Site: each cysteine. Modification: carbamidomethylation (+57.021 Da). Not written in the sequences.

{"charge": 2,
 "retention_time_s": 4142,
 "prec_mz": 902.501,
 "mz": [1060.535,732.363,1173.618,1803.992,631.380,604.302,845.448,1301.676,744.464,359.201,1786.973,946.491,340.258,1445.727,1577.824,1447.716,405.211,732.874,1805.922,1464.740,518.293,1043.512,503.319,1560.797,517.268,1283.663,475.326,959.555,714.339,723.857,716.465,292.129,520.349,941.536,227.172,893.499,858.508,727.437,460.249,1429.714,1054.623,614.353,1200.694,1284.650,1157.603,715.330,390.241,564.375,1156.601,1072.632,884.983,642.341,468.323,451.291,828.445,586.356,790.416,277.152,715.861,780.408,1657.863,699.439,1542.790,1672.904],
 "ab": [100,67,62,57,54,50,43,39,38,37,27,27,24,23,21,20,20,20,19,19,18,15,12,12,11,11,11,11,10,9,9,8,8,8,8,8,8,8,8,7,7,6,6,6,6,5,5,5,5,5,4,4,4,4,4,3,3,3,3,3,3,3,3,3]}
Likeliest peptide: LLIYQINTLQSGTPSR [99%]
Formula: C80H134N22O25; Monoisotopic mass: 1802.9890 Da
Labelled peaks: 227.172 b2; 277.152 internal-IY; 292.129 internal-YQ; 340.258 b3; 359.201 y3; 405.211 internal-IYQ; 460.249 y4; 475.326 a4; 503.319 b4; 517.268 y5; 518.293 internal-LIYQ; 604.302 y6; 614.353 b5-NH3; 631.380 b5; 642.341 y12-H2O(2+); 715.330 y7-NH3; 716.465 a6; 727.437 b6-NH3; 732.363 y7; 732.874 y13(2+); 744.464 b6; 780.408 y14-H2O(2+); 845.448 y8; 858.508 b7; 893.499 precursor-H2O(2+); 941.536 b8-H2O; 946.491 y9; 959.555 b8; 1043.512 y10-NH3; 1054.623 b9-H2O; 1060.535 y10; 1072.632 b9; 1156.601 y11-NH3; 1157.603 y11-NH3 M+1; 1173.618 y11; 1200.694 b10; 1283.663 y12-H2O; 1284.650 y12-NH3; 1301.676 y12; 1447.716 y13-NH3; 1464.740 y13; 1560.797 y14-NH3; 1577.824 y14; 1672.904 y15-H2O; 1803.992 precursor

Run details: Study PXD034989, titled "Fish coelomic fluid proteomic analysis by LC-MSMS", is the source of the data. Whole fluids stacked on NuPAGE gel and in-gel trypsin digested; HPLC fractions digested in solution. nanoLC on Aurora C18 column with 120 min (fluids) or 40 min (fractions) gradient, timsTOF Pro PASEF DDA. The sample was digested using trypsin. Instrument used: timsTOF Pro.